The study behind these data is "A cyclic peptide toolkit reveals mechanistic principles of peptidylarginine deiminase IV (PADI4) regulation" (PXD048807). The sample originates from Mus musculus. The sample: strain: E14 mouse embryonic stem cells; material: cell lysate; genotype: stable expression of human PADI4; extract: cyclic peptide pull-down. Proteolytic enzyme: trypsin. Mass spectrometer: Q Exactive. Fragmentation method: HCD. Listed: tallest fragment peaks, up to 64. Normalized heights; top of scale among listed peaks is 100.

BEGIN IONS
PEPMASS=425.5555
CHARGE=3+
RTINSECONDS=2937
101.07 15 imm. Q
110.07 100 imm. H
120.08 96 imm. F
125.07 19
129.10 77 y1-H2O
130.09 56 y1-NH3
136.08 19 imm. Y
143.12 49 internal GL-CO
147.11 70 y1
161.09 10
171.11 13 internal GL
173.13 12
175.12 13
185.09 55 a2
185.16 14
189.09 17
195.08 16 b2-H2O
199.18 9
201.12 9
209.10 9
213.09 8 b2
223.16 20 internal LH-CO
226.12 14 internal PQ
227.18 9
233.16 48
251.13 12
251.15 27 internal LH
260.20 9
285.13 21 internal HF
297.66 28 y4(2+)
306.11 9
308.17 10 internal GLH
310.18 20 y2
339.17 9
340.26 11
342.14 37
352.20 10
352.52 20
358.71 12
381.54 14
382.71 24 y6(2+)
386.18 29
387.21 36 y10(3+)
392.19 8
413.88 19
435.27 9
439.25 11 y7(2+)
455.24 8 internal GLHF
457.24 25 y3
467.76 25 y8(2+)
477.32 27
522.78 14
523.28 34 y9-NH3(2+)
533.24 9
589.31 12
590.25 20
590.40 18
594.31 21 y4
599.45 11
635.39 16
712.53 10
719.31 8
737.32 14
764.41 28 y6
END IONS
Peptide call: DPQGLGLHFYK, confident, 99%
Modified residues: none | Calculated mass: 1273.6455 Da | Precursor mass error: -0.7 ppm | Intensity explained: 63% | Backbone bonds with an ion: 9 of 10 | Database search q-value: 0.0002 | Protein's organism: Mus musculus | Observed mass: 1273.645 Da | Order not fixed by the main ion series: G6-L7